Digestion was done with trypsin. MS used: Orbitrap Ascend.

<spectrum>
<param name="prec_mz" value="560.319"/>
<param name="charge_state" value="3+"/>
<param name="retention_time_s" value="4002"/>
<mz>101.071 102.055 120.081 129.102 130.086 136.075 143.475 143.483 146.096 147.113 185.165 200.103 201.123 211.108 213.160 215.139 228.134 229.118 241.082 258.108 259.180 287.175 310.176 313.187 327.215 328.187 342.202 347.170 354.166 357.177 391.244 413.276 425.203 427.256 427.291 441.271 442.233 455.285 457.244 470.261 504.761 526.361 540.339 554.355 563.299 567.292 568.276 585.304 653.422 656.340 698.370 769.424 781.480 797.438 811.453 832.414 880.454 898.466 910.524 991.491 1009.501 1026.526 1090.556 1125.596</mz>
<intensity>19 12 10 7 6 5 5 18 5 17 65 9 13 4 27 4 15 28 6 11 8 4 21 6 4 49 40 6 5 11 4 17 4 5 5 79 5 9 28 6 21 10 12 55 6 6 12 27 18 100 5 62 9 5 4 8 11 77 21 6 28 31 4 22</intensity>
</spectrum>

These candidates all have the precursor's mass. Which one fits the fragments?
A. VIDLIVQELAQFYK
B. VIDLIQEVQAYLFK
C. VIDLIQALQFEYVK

VIDLIVQELAQFYK, option A. Looking at matched b and y ions, we get 17 for A, 10 for B and 7 for C.

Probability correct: 0.99
Fragment ions: 656.340 is y5; 441.271 is b4; 898.466 is y7; 185.165 is a2; 769.424 is y6; 554.355 is b5; 328.187 is b3; 342.202 is IDL internal; 1026.526 is y8; 1009.501 is y8-NH3; 229.118 is ID internal; 457.244 is y3; 213.160 is b2; 585.304 is y4; 1125.596 is y9; 310.176 is y2; 910.524 is b8; 504.761 is y8-H2O²⁺; 101.071 is Imm-Q; 653.422 is b6; 413.276 is a4; 147.113 is y1; 228.134 is VQ internal; 201.123 is ID-CO internal; 568.276 is y4-NH3; 102.055 is Imm-E; 357.177 is VQE internal; 880.454 is y7-H2O; 258.108 is QE internal; 526.361 is a5; 120.081 is Imm-F; 200.103 is AQ internal; 781.480 is b7; 455.285 is IDLI internal; 129.102 is y1-H2O; 347.170 is AQF internal; 567.292 is y4-H2O; 470.261 is IVQE internal; 130.086 is y1-NH3; 563.299 is y9²⁺; 313.187 is LAQ internal; 136.075 is Imm-Y